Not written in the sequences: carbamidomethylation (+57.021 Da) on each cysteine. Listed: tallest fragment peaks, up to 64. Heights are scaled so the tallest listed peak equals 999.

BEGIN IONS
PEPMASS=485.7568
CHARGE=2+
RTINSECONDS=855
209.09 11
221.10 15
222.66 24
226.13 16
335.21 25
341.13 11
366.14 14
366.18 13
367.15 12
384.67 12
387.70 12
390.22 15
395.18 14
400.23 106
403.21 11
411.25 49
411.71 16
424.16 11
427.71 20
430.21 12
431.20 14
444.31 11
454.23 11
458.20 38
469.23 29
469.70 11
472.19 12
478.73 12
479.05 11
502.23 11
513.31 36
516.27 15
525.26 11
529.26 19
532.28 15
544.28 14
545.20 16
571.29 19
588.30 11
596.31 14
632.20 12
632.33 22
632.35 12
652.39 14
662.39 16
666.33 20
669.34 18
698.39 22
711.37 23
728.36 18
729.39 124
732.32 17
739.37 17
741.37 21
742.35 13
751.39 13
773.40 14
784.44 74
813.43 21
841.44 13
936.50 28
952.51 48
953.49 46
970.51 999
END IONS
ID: GEDRIPAGR
ID confidence: probable
Not ruled out: none
Chemical formula: C39H67N15O14
Intensity explained: 56%
Bond coverage: 5 of 8
Protein match: tRNA uridine 5-carboxymethylaminomethyl modification enzyme MnmG (mnmG, B8GW33)
Position in protein: 164-172
Observed mass: 969.499 Da
Residues the ladder does not order: G1-E2, P6-A7, G8-R9
What each peak is: [(335.21, "y6^2"), (400.23, "y4"), (458.20, "b4"), (513.31, "y5"), (571.29, "b5"), (652.39, "y6-NH3"), (739.37, "b7"), (784.44, "y7"), (970.51, "prec")]

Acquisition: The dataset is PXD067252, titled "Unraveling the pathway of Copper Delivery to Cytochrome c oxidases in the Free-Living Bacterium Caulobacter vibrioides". Species: Caulobacter vibrioides NA1000. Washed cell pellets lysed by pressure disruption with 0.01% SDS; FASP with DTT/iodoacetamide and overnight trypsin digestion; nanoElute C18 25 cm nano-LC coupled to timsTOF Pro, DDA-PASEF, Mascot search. Proteins were proteolysed with trypsin. Instrument for these spectra: timsTOF Pro.